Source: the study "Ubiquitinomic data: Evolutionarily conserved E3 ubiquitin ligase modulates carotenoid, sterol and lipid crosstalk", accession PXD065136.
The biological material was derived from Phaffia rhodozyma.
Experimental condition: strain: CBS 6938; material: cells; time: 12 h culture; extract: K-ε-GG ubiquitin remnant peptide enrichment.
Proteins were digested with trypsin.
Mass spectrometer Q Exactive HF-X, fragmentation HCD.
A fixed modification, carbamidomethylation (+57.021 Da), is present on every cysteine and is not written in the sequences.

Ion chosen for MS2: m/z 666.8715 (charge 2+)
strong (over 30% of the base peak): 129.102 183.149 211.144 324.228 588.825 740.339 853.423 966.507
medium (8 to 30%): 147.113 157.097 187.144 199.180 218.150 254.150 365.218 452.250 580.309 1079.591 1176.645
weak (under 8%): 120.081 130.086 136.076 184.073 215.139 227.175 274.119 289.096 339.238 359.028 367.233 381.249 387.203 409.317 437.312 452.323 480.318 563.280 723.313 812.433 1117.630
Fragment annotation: {"147.11": "y1", "218.15": "y2", "365.22": "y3", "452.25": "y4", "580.31": "y5", "740.34": "y6", "853.42": "y7", "966.51": "y8", "1079.59": "y9", "1176.65": "y10", "588.83": "y10++", "157.10": "b2", "254.15": "b3", "367.23": "b4", "480.32": "b5", "130.09": "y1-NH3", "563.28": "y5-NH3", "723.31": "y6-NH3", "129.10": "a2", "339.24": "a4", "452.32": "a5", "183.15": "internal-PL-CO", "199.18": "internal-LL-CO", "211.14": "internal-PL", "227.18": "internal-LL", "289.10": "internal-CQ", "324.23": "internal-PLL", "387.20": "internal-LIC", "437.31": "internal-PLLI", "120.08": "Imm-F"}
Interpretation: GVPLLICQSFAK
Confidence: high, 99%
Close rivals: none close
Modifications: only the fixed ones
Molecular formula: C61H101N15O16S
Calculated monoisotopic mass: 1331.7271 Da
Precursor mass error: +1.0 ppm
Cleavages seen: 10 of 11
Precursor neutral mass: 1331.728 Da
Order not shown by the fragments: G1-V2